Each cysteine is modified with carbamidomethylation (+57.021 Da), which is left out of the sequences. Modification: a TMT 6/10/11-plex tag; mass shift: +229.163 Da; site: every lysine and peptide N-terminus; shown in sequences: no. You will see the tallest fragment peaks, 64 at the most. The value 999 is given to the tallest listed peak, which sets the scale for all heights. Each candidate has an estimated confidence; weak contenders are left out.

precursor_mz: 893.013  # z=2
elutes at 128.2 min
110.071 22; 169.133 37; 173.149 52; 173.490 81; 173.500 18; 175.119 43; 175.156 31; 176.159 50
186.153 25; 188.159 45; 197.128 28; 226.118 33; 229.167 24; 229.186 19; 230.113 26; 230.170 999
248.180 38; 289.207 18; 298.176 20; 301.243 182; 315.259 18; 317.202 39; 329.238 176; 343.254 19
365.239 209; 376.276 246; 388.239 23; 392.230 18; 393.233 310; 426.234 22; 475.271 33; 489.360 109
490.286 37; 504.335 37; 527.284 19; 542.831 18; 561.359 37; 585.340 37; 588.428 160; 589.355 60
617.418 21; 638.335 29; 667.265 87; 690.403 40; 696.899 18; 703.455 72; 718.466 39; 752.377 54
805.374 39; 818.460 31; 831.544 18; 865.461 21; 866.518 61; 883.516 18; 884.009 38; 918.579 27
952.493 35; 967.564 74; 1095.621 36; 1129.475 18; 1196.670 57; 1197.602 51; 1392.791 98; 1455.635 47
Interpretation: YPVTQTYDVLK
Estimated confidence: 0.99
Theoretical neutral mass: 1784.0126 Da; Explained intensity: 63%; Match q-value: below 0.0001; Stretches of unproven order: none
Matched peaks:
230.170: intact tag
393.233: b1
376.276: y1
365.239: a1
588.428: y3
489.360: y2
1392.791: y10
967.564: y6
703.455: y4
866.518: y5
589.355: b3
1196.670: y8
1197.602: b8
690.403: b4
884.009: parent-H2O 2+
561.359: a3
490.286: b2
1095.621: y7
818.460: b5
426.234: int(PVTQ)
298.176: int(PVT)
527.284: int(PVTQT)
696.899: y10 2+
Likely co-fragmented peptide: SASYNLSLTLQK/2 at m/z 892.02, with b2 388.239, b3 475.271, y2 504.335, y3 617.418, b4 638.335, y4 718.466, b5 752.377, y5 831.544, b6 865.461, y6 918.579, b7 952.493

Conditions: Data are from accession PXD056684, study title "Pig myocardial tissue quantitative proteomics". Source species: Sus scrofa domesticus. The sample: strain: Large White; material: myocardial tissue. Proteolytic enzyme: trypsin. Measured on Orbitrap Fusion (HCD).